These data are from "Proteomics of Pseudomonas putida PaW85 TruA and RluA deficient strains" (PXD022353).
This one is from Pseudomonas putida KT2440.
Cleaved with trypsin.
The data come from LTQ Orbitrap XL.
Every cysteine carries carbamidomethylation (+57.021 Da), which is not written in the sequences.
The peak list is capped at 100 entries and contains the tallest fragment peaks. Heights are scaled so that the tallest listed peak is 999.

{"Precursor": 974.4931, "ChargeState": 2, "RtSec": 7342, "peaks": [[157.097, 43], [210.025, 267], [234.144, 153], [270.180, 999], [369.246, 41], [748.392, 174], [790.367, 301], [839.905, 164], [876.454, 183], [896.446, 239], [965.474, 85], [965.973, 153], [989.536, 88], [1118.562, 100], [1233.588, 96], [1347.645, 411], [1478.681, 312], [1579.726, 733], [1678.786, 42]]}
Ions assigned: 234.144 y2, 748.392 y7, 876.454 y8, 989.536 y9, 1118.562 y10, 1233.588 y11, 1347.645 y12, 1478.681 y13, 1579.726 y14, 790.367 y14^2+, 1678.786 y15, 839.905 y15^2+, 896.446 y16^2+, 157.097 b2, 270.180 b3, 369.246 b4, 965.474 p-H2O^2+, 965.973 p-NH3^2+
Call: GVLVTMNDEIQSGRDVSK 0.99
Mods: none | Calculated mass: 1946.9731 Da | Precursor error: -0.8 ppm | Protein: Glutaminase-asparaginase (ansB, Q88K39) | Protein positions: 181-198 | Precursor neutral mass: 1946.972 Da